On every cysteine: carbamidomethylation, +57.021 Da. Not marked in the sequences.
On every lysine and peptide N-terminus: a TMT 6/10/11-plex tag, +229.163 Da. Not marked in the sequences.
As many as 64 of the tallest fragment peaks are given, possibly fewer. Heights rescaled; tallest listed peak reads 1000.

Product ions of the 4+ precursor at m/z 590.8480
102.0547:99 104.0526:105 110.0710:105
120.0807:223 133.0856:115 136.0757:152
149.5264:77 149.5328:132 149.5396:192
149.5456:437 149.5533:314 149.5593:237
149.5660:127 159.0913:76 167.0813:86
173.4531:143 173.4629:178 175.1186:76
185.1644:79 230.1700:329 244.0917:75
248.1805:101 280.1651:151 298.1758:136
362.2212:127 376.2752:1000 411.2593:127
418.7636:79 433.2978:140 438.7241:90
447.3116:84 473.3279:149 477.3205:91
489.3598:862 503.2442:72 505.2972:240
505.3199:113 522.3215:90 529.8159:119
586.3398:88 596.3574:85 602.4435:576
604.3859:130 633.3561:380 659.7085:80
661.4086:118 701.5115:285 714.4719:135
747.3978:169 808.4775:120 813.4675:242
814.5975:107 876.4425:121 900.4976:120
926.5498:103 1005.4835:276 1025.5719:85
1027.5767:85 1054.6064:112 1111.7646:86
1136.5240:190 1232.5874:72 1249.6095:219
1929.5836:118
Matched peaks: immonium E at 102.0547, immonium M at 104.0526, immonium F at 120.0807, tag ion at 230.1700, int(NE) at 244.0917, int(LPS-H2O) at 280.1651, int(LPS) at 298.1758, y1 at 376.2752, int(LPSI) at 411.2593, y2 at 489.3598, b3 at 505.2972, precursor-H2O(4+) at 586.3398, y3 at 602.4435, b4 at 633.3561, y4 at 701.5115, b5 at 747.3978, y5 at 814.5975, b6 at 876.4425, b7 at 1005.4835, y8 at 1111.7646, b8 at 1136.5240, b9-NH3 at 1232.5874, b9 at 1249.6095
Top hit: FGAQNEEMLPSILVLLK
Match probability: 99%
PTMs: only the fixed ones; Formula: C103[13C]8H184N22[15N]2O29S; Calculated monoisotopic mass: 2359.3591 Da; Precursor mass error: +1.6 ppm; Intensity explained: 53%; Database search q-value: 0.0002; Neutral mass: 2359.363 Da; Residues whose order the peaks leave open: F1-A3, P10-I12

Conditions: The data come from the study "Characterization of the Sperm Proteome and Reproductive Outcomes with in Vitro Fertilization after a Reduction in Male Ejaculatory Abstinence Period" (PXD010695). Source organism: Homo sapiens. The proteins had been digested by trypsin. The instrument in this experiment was Orbitrap Fusion; ions were fragmented by HCD.